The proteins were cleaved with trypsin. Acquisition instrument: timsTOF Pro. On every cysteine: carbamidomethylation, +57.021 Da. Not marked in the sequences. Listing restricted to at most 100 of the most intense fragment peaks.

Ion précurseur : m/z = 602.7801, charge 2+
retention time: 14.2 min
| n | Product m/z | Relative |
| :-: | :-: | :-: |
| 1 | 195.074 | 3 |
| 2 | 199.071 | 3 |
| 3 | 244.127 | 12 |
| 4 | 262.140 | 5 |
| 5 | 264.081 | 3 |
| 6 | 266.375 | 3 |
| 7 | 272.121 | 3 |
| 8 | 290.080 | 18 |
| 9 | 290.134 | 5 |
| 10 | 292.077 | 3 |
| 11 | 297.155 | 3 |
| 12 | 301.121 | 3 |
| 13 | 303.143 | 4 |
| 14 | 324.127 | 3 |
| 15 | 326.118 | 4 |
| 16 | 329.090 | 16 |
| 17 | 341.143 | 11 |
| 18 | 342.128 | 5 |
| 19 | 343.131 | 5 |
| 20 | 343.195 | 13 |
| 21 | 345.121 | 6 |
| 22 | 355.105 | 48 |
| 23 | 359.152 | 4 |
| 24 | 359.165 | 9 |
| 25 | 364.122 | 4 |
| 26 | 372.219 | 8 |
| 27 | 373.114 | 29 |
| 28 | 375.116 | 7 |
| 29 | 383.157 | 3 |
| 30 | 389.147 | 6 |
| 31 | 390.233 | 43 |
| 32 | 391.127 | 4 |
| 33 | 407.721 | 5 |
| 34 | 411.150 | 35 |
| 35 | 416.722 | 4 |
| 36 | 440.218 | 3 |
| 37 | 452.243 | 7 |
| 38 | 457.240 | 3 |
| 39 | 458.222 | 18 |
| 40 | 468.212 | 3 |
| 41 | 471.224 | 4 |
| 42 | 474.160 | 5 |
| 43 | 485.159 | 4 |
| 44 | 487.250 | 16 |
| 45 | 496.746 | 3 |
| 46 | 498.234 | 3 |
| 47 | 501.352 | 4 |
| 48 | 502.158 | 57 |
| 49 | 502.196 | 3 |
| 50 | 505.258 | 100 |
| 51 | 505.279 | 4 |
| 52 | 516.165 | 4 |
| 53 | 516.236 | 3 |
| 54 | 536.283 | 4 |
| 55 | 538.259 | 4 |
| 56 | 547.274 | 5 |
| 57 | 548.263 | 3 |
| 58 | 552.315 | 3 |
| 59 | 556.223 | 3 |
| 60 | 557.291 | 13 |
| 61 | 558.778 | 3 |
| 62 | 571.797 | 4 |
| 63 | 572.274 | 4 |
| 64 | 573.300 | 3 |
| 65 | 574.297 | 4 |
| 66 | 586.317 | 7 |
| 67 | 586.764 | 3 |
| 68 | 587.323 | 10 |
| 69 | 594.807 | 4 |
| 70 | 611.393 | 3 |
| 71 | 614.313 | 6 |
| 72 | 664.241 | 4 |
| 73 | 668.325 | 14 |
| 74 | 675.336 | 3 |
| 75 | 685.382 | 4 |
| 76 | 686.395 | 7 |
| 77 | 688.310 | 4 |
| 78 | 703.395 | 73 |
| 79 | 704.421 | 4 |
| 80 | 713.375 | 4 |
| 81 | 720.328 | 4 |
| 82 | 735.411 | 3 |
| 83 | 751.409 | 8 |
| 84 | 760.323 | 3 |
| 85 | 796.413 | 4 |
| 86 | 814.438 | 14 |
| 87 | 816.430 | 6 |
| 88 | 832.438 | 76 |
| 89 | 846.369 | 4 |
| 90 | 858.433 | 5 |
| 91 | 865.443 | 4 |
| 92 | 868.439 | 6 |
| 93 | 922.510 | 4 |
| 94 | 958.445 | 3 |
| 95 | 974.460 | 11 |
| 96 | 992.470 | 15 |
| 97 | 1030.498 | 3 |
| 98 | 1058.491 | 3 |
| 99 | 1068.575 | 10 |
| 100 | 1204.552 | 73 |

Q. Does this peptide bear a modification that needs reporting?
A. Yes. Mods: cyclisation to pyroglutamate on the N-terminus.

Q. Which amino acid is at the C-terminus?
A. Lysine, K.

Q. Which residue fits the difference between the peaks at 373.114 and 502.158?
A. A residue mass of 129.043, that of glutamate (E), matches the observed gap of 129.044.

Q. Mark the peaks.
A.
262.14	y2 +DK
390.23	y3 +K
505.26	y4 +D
703.40	y6 +VV
832.44	y7 +E
416.72	y7++
992.47	y8 +C
373.11	b3 +[Gln->pyro-Glu]-QTC
502.16	b4 +E
244.13	y2-H2O
372.22	y3-H2O
487.25	y4-H2O
586.32	y5-H2O
685.38	y6-H2O
343.20	y6-H2O++
814.44	y7-H2O
407.72	y7-H2O++
974.46	y8-H2O
538.26	y9-H2O++
195.07	b2-H2O
355.11	b3-H2O
345.12	a3
474.16	a4
1204.55	prec
290.08	CE internal
359.15	DKD internal
389.15	CEV internal
391.13	TCE internal
458.22	VDKD internal

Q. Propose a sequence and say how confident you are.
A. [Gln->pyro-Glu]-QTCEVVDKDK - very strong